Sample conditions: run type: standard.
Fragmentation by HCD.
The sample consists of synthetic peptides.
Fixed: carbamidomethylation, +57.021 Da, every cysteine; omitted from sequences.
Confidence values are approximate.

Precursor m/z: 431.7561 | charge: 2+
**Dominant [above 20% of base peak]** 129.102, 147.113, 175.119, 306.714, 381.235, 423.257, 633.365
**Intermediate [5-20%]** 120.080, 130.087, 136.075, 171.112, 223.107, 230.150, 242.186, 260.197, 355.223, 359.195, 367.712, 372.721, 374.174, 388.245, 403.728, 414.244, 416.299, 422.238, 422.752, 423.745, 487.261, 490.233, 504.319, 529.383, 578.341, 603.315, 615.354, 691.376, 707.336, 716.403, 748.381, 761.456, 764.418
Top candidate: TKEMILK
ID confidence: 0.99
Alternative assignments: none close
Theoretical neutral mass: 861.4994 Da | Matched intensity: 63% | Measured neutral mass: 861.498 Da | Residues whose order the peaks leave open: none
Labelled peaks: y1 147.113 | y2 260.197 | y4 504.319 | y5 633.365 | y6 761.456 | y6²⁺ 381.235 | b2 230.150 | b3 359.195 | b4 490.233 | b5 603.315 | b6 716.403 | y1-H2O 129.102 | y1-NH3 130.087 | y2-H2O 242.186 | y5-H2O 615.354 | y6-NH3²⁺ 372.721 | parent-H2O²⁺ 422.752 | internal-EMI 374.174 | internal-EMIL 487.261